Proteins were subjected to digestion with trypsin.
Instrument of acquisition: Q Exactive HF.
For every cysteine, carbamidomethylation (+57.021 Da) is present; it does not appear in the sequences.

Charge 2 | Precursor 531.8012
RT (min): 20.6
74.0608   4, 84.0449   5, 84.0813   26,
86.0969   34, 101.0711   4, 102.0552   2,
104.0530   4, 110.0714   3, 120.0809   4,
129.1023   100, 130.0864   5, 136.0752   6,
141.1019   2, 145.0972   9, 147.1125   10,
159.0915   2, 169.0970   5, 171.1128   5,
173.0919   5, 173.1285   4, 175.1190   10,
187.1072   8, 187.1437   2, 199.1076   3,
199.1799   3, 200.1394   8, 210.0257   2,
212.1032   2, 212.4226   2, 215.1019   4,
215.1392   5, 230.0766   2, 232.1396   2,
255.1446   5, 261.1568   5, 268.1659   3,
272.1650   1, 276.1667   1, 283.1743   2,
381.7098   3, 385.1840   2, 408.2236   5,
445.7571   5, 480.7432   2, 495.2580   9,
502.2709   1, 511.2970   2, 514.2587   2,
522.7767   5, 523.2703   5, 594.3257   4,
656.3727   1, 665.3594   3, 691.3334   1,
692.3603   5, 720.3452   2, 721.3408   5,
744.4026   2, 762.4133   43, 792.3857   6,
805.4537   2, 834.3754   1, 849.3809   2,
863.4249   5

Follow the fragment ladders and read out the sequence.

From precursor m/z 531.8012 and charge 2+, the neutral mass comes to 1061.588 Da.

y ladder, read from the C-terminal end, beginning with water plus a proton (19.018):
y1 147.1125: +128.0947 = K
y? 261.1568: +114.0443 = tentatively N, or G + G
y? 408.2236: +147.0668 = F
y? 495.2580: +87.0344 = S
y? 594.3257: +99.0677 = V
y? 665.3594: +71.0337 = A
y? 762.4133: +97.0539 = P
Remaining mass between the last y ion and MH+: 300.18 = an open gap

Together the steps give {300.18}PAVSF{114.0443}K, with each open stretch written as its mass.

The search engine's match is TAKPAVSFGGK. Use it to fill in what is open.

TAK weighs 300.180, for the gap of 300.18.
GG weighs 114.043, for the gap of 114.0443.
The peptide's calculated mass is 1061.587 Da.

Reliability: almost certain
Explained peaks:
- y1, 147.1125
- y3, 261.1568
- y4, 408.2236
- y5, 495.2580
- y6, 594.3257
- y7, 665.3594
- y8, 762.4133
- y8++, 381.7098
- y9++, 445.7571
- b2, 173.0919
- y1-H2O, 129.1023
- y1-NH3, 130.0864
- y2-NH3, 187.1072
- y8-H2O, 744.4026
- b3-H2O, 283.1743
- a1, 74.0608
- a2, 145.0972
- internal PAV, 268.1659
- K-NH3 immonium, 84.0813
- F immonium, 120.0809